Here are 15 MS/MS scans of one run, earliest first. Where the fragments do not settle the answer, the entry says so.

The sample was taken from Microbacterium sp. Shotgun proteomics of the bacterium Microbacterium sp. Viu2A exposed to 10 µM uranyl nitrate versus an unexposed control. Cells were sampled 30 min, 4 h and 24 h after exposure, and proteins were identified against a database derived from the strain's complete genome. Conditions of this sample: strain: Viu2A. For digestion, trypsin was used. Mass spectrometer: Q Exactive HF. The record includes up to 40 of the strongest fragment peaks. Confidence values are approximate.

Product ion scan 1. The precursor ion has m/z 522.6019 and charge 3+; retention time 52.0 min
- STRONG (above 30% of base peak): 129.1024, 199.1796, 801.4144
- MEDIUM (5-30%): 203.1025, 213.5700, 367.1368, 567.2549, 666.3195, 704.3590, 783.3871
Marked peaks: y6 at 704.3590 | y7 +P at 801.4144 | b4 at 367.1368 | b6 +VT at 567.2549 | b7 +V at 666.3195
Assignment: GGHDVTVVPTEDALR
Confidence: 90%
Close rivals: n/a
Cleavages seen: 5 of 14
Stretches of unproven order: G1-D4, V5-T6, T10-R15

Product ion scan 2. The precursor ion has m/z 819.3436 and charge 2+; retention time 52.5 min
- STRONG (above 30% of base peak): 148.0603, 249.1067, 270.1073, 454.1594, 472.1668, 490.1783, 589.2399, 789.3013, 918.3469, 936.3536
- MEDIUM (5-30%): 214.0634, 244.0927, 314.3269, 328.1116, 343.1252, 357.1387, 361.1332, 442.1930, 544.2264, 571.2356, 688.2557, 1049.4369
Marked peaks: y1 +E at 148.0603 | y2 +T at 249.1067 | y10 at 936.3536 | y11 +I at 1049.4369 | b5 at 490.1783 | b6 +V at 589.2399 | y10-H2O at 918.3469 | b3-H2O at 270.1073 | b4-H2O at 357.1387 | b5-H2O at 472.1668 | b6-H2O at 571.2356 | internal DQ at 244.0927 | internal SASD at 361.1332
Assignment: ESASDVIGGGGTDQDTE
Confidence: 90%
Close rivals: n/a
Cleavages seen: 5 of 16
Stretches of unproven order: E1-D5, G8-D15

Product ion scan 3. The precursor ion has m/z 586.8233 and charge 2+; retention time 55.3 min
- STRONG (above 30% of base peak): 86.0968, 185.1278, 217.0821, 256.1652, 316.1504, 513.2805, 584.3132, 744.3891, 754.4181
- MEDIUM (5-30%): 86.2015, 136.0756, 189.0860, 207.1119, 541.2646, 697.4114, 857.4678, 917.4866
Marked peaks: y5 at 513.2805 | y6 +A at 584.3132 | y8 +GI at 754.4181 | y9 +Y at 917.4866 | b2 +LA at 185.1278 | b3 +A at 256.1652 | immonium L/I at 86.0968 | immonium Y at 136.0756
Assignment: LAAYGIAPPSGR
Confidence: 99%
Close rivals: n/a
Cleavages seen: 5 of 11
Stretches of unproven order: L1-A2, G5-I6, P8-R12

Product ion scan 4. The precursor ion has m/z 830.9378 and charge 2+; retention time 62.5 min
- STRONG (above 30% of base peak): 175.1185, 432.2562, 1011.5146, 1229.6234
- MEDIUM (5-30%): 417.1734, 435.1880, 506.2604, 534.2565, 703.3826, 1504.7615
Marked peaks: y1 +R at 175.1185 | y4 +TVG at 432.2562 | y6 +RD at 703.3826 | b4 at 435.1880 | b5 +V at 534.2565 | b11 at 1229.6234 | y9-NH3 at 1011.5146 | y9-NH3 2+ at 506.2604 | b4-H2O at 417.1734
Assignment: FGTEVVPLDRDTVGR
Confidence: 90%
Close rivals: n/a
Cleavages seen: 5 of 14
Stretches of unproven order: F1-E4, V6-D9, R10-D11, T12-G14

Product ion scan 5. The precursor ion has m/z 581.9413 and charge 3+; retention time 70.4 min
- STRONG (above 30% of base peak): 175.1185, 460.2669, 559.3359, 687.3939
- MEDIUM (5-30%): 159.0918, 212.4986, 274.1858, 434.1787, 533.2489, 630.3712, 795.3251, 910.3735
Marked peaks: y1 +R at 175.1185 | y2 +V at 274.1858 | y3 +W at 460.2669 | y4 +V at 559.3359 | y5 +A at 630.3712 | y6 +G at 687.3939 | b4-H2O at 434.1787 | b5-H2O at 533.2489 | b8-H2O at 910.3735 | immonium W at 159.0918
Assignment: EQGHVFDDEGAVWVR
Confidence: 90%
Close rivals: n/a
Cleavages seen: 6 of 14
Stretches of unproven order: E1-E9

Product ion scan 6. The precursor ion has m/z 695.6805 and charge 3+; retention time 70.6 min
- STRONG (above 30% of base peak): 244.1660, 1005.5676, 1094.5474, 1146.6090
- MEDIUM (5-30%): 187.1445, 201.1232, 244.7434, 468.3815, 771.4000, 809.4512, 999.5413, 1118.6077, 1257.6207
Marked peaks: y13 2+ at 771.4000 | b2 +TV at 201.1232 | b8 at 999.5413
Assignment: TVIDDWLRVVDEADPDAR
Confidence: 60%
Close rivals: n/a

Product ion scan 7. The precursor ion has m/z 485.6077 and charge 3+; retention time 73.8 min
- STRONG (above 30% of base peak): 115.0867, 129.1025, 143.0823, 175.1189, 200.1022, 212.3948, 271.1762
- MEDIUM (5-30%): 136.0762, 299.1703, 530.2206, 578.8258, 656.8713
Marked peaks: y1 +R at 175.1189 | y11 2+ at 578.8258 | y13 2+ +GV at 656.8713 | b2 +AA at 143.0823 | b3 +G at 200.1022 | b4 +V at 299.1703 | a2 at 115.0867 | a4 at 271.1762
Assignment: AAGVLGAIGAIDRDR
Confidence: 90%
Close rivals: n/a
Cleavages seen: 4 of 14
Stretches of unproven order: L5-D14

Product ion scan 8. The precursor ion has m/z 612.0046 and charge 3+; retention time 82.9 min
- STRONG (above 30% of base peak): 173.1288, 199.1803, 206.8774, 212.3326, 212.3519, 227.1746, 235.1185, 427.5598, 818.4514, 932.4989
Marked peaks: y8 at 818.4514 | y9 +N at 932.4989 | b2 +II at 227.1746 | a2 at 199.1803 | internal PH at 235.1185
Assignment: IILVNDPHNPTGAIFGR
Confidence: 60%
Close rivals: n/a

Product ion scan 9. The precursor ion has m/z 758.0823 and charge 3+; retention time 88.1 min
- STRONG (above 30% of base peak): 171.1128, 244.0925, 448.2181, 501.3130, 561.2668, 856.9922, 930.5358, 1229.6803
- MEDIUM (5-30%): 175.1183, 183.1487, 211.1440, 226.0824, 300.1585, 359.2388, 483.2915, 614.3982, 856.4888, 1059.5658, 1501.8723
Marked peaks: y1 +R at 175.1183 | y3 +LA at 359.2388 | y5 +AA at 501.3130 | y6 +I at 614.3982 | y9 +STQ at 930.5358 | y10 +E at 1059.5658 | y12 +GL at 1229.6803 | y17 2+ at 856.4888 | b2 +AV at 171.1128 | b3 +E at 300.1585 | b5 +NF at 561.2668 | internal PI-CO at 183.1487 | internal PI at 211.1440 | internal EN-H2O at 226.0824 | internal EN at 244.0925 | internal PISGK at 483.2915 | y17 2+ 13C at 856.9922
Assignment: AVENFPISGKGLESTQIAALAR
Confidence: 90%
Close rivals: n/a
Cleavages seen: 10 of 21
Stretches of unproven order: A1-V2, N4-F5, P6-K10, G11-L12, S14-Q16, L20-A21

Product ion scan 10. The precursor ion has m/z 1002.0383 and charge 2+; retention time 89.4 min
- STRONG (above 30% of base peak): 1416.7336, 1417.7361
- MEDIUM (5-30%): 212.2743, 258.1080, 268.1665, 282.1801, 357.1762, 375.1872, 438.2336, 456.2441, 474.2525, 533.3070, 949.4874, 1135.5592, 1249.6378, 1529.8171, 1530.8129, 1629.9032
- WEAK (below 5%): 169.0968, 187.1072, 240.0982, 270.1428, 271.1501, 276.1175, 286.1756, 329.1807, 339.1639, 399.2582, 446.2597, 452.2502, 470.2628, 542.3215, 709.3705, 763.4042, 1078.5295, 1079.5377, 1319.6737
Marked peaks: y5 at 533.3070 | y7 +TE at 763.4042 | y9 +SV at 949.4874 | y10 +E at 1078.5295 | y11 +G at 1135.5592 | y13 +AL at 1319.6737 | y14 +P at 1416.7336 | y15 +L at 1529.8171 | b3 +STS at 276.1175 | b4 +V at 375.1872 | b5 +V at 474.2525 | b3-H2O at 258.1080 | b4-H2O at 357.1762 | b5-H2O at 456.2441 | a5 at 446.2597 | internal PA at 169.0968 | internal SV at 187.1072 | internal SVV-H2O at 268.1665 | internal LPA at 282.1801 | internal SVV at 286.1756 | internal SVVL at 399.2582
Assignment: STSVVLPALGESVTEGTVTR
Confidence: 99%
Close rivals: n/a
Cleavages seen: 10 of 19
Stretches of unproven order: S1-S3, A8-L9, S12-V13, T14-E15, G16-R20

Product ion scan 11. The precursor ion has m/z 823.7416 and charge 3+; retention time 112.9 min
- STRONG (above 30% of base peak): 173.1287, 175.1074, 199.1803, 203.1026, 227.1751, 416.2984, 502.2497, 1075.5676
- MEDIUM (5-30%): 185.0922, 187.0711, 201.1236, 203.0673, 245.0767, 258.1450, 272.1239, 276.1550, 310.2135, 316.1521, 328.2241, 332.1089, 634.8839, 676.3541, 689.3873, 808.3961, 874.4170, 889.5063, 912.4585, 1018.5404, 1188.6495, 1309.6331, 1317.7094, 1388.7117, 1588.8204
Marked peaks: y3 +LRK at 416.2984 | y6 +TGD at 689.3873 | y8 +SL at 889.5063 | y9 +E at 1018.5404 | y10 +G at 1075.5676 | y11 +L at 1188.6495 | y12 +E at 1317.7094 | y13 +A at 1388.7117 | y15 +AE at 1588.8204 | b2 +TT at 203.1026 | b2-H2O at 185.0922 | b3-H2O at 272.1239 | a2 at 175.1074 | internal LS-CO at 173.1287 | internal GE at 187.0711 | internal LS at 201.1236 | internal SD at 203.0673 | internal DE at 245.0767 | internal SDE at 332.1089
Assignment: TTSDELSFAEAELGESLTGDLRK
Confidence: 90%
Close rivals: n/a
Cleavages seen: 10 of 22
Stretches of unproven order: S3-F8, A9-E10, S16-L17, T18-D20, L21-K23

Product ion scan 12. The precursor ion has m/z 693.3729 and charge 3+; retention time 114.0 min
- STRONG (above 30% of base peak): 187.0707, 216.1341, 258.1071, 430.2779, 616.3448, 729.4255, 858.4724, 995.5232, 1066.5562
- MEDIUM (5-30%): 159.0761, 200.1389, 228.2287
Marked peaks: y4 at 430.2779 | y6 +AD at 616.3448 | y7 +I at 729.4255 | y8 +E at 858.4724 | y9 +H at 995.5232 | y10 +A at 1066.5562 | b2 +DA at 187.0707 | b3 +A at 258.1071 | a2 at 159.0761 | internal SK at 216.1341
Assignment: DAASKNIAQIAHEIADLAAR
Confidence: 90%
Close rivals: n/a
Cleavages seen: 8 of 19
Stretches of unproven order: D1-A2, S4-I10, A15-D16, L17-R20

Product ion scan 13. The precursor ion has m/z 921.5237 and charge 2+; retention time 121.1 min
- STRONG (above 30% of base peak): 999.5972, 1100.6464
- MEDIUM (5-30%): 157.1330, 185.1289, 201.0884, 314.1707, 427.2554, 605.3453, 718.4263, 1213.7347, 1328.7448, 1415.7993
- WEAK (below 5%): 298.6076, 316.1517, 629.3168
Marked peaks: y5 at 605.3453 | y6 +L at 718.4263 | y9 +PAL at 999.5972 | y10 +T at 1100.6464 | y11 +I at 1213.7347 | y12 +D at 1328.7448 | y13 +S at 1415.7993 | b2 +LA at 185.1289 | b3 +E at 314.1707 | b4 +L at 427.2554 | b6 +SD at 629.3168 | a2 at 157.1330 | internal AE at 201.0884 | internal LSD at 316.1517
Assignment: LAELSDITPALLPGYLR
Confidence: 99%
Close rivals: n/a
Cleavages seen: 9 of 16
Stretches of unproven order: L1-A2, P9-L11, P13-R17

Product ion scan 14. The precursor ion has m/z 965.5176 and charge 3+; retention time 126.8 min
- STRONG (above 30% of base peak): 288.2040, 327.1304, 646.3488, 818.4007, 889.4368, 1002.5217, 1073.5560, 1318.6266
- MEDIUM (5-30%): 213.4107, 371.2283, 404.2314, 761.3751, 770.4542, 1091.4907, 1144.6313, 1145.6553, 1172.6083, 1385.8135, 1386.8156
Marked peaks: y2 +LR at 288.2040 | y6 at 646.3488 | y7 +D at 761.3751 | y8 +G at 818.4007 | y9 +A at 889.4368 | y10 +L at 1002.5217 | y11 +A at 1073.5560 | y12 +V at 1172.6083 | b4 at 371.2283 | b8 at 770.4542
Assignment: VTVAVGSRPGADALLDEAVALAGDSGVDLR
Confidence: 90%
Close rivals: n/a
Cleavages seen: 10 of 29
Stretches of unproven order: V1-A4, V5-R8, P9-A18, S25-D28, L29-R30

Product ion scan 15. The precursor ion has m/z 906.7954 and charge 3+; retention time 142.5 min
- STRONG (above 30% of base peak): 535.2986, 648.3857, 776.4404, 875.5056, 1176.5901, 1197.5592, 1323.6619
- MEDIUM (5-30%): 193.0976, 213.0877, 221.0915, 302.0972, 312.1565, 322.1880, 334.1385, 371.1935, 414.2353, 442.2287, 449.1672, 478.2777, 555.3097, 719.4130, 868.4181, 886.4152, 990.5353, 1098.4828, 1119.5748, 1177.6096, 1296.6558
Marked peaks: y2 +FR at 322.1880 | y4 +GV at 478.2777 | y5 +G at 535.2986 | y6 +L at 648.3857 | y7 +A at 719.4130 | y8 +G at 776.4404 | y9 +V at 875.5056 | y10 +D at 990.5353 | y11 +E at 1119.5748 | y12 +G at 1176.5901 | y13 +F at 1323.6619 | b4 at 371.1935 | b5 +A at 442.2287 | b6 +I at 555.3097 | b9 +ESD at 886.4152 | b11 +PD at 1098.4828 | b12 +V at 1197.5592 | b13 +V at 1296.6558 | b9-H2O at 868.4181 | a5 at 414.2353 | internal DP at 213.0877 | internal GED at 302.0972 | internal PDV at 312.1565 | internal FGE at 334.1385 | internal FGED at 449.1672
Assignment: ALADAIESDPDVVVFGEDVGALGGVFR
Confidence: 99%
Close rivals: n/a
Cleavages seen: 18 of 26
Stretches of unproven order: A1-D4, E7-D9, P10-D11, G24-V25, F26-R27